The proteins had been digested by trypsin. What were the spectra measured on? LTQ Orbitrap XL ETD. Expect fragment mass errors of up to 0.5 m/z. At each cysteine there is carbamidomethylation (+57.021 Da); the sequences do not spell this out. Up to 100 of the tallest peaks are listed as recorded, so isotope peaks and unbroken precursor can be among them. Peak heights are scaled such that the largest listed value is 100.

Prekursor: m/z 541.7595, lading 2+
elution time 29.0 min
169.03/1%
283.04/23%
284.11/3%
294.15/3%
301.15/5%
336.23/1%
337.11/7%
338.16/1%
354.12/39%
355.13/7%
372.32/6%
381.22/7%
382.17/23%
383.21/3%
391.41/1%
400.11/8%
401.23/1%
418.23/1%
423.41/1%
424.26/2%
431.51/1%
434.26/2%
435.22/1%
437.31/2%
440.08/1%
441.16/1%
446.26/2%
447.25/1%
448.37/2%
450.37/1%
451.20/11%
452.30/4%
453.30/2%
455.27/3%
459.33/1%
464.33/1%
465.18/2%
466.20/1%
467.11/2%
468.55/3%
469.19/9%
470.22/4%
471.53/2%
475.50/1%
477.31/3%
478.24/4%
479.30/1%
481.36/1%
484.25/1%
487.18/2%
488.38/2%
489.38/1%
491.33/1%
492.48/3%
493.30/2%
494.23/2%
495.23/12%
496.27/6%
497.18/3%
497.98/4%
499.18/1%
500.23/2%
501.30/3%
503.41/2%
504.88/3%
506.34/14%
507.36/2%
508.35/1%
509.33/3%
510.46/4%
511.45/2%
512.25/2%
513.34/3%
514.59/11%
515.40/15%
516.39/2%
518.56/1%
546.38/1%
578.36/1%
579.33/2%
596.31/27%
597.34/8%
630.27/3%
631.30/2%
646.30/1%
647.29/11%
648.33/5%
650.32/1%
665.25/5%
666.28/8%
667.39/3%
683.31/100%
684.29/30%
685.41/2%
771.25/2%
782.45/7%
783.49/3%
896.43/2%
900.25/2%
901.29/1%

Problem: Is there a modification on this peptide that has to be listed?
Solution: None to report.

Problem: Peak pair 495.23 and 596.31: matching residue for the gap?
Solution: The gap comes to 101.08. The residue that fits is threonine (T), residue mass 101.05.

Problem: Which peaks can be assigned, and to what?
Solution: 294.15 (y(2) +FK); 381.22 (y(3) +S); 495.23 (y(4) +N); 596.31 (y(5) +T); 683.31 (y(6) +S); 782.45 (y(7) +V); 896.43 (y(8) +N); 301.15 (b(3) +EGN); 400.11 (b(4) +V); 478.24 (y(4)-NH3); 579.33 (y(5)-NH3); 665.25 (y(6)-H2O); 666.28 (y(6)-NH3); 283.04 (b(3)-H2O); 382.17 (b(4)-H2O); 469.19 (b(5)-H2O); 771.25 (b(8)-H2O); 401.23 (b(4)+i); 479.30 (y(4)-NH3+i); 597.34 (y(5)+i); 667.39 (y(6)-NH3+i); 684.29 (y(6)+i); 783.49 (y(7)+i)

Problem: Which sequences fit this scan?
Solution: EGNVSTNSFK, 0.99